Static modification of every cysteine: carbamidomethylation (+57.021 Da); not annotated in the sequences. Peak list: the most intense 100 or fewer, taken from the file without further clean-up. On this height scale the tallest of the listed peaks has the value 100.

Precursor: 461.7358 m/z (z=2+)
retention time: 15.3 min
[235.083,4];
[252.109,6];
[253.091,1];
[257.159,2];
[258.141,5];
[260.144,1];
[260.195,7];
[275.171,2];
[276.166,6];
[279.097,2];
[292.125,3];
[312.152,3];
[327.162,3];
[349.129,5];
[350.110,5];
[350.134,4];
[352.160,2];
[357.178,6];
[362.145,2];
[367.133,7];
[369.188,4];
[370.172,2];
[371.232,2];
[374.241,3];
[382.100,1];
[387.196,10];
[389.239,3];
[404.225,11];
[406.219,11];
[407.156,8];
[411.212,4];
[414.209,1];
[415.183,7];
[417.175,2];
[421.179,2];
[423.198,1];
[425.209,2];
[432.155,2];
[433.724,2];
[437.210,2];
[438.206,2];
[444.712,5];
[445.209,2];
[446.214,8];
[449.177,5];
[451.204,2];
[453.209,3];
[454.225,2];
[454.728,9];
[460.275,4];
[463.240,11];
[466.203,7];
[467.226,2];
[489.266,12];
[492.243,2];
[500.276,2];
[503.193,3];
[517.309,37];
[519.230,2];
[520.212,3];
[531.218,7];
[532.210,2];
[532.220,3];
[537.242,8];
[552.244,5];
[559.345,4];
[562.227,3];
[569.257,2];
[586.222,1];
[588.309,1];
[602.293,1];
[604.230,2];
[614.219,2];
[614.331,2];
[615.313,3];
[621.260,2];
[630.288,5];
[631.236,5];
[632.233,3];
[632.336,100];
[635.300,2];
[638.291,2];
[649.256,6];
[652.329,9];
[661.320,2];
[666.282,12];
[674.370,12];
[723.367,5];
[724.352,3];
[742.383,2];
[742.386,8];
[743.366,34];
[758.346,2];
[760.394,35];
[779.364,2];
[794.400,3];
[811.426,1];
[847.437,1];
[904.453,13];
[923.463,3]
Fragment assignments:
275.171 → y2+
374.241 → y3+
489.266 → y4+
652.329 → y5+
723.367 → y6+
794.400 → y7+
257.159 → y2-H2O+
635.300 → y5-NH3+
417.175 → b4-NH3+
531.218 → b5-H2O+
630.288 → b6-H2O+
758.346 → b7-H2O+
532.220 → b5-H2O+ iso1
What it could be: {"QAAYDVQK": 0.90}
Mods: none | Molecular formula: C40H63N11O14 | Intensity explained: 9% | Bond coverage: 6 of 7 | Protein match: Uncharacterized protein (CCNA_00519, A0A0H3C615)
Another precursor seems to contribute: YQDIQTR (2+), giving y2+ 276.166, y3+ 404.225, b3+ 407.156, y4+ 517.309, y5+ 632.336, y6+ 760.394

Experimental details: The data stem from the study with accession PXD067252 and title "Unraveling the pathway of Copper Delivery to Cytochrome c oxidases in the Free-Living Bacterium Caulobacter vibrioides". Species of origin: Caulobacter vibrioides NA1000. Experimental condition: strain: NA1000; material: whole cells. Cleavage enzyme: trypsin. Instrument = timsTOF Pro.